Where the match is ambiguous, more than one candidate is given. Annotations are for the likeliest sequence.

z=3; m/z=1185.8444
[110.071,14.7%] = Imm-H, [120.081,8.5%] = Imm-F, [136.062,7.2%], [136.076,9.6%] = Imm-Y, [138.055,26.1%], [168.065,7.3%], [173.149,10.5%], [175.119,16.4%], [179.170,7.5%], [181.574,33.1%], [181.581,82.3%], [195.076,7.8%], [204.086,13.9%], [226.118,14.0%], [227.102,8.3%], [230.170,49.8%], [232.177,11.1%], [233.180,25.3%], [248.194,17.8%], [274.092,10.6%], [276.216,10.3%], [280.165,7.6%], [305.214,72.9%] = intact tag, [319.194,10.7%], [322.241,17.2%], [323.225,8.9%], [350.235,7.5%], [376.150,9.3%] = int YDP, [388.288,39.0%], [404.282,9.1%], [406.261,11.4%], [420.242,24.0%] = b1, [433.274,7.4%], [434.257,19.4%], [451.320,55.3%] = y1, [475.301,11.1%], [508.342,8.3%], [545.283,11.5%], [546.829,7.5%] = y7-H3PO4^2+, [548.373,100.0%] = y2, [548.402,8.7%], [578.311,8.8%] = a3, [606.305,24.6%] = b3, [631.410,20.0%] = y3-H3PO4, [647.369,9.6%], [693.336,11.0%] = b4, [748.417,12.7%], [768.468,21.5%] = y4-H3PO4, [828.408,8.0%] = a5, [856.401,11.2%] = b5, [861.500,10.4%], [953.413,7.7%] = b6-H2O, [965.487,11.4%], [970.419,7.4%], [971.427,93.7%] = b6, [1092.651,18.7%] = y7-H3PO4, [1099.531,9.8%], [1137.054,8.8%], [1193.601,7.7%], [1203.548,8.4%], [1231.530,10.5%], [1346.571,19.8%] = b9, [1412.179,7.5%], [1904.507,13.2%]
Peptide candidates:
1. [TMTpro]-DGESYDPYDFS[Phospho]EAETQM[Oxidation]PQVHT[Phospho]PK[TMTpro]	possible
2. [TMTpro]-DGESYDPYDFSEAET[Phospho]QM[Oxidation]PQVHT[Phospho]PK[TMTpro]	possible
The fragments leave the site open.
From protein: DNA replication licensing factor MCM3 (Mcm3, P25206) | Position in protein: 698-721 | Taxon: Mus musculus

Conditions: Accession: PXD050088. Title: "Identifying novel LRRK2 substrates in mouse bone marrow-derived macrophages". organism=Mus musculus. The study asks how the Parkinson's disease-linked LRRK2 G2019S variant, and a kinase-dead D1994A mutant, change LRRK2 substrate phosphorylation in mouse bone marrow-derived macrophages after lysosomal damage. Wild-type and mutant macrophages, untreated or treated with LLOMe, were compared by TMTpro 16-plex proteomics and phosphoproteomics with four replicates per condition. The sample: material: bone marrow-derived macrophages. Digestion of the proteins employed trypsin. Spectra were recorded on Orbitrap Eclipse using HCD fragmentation.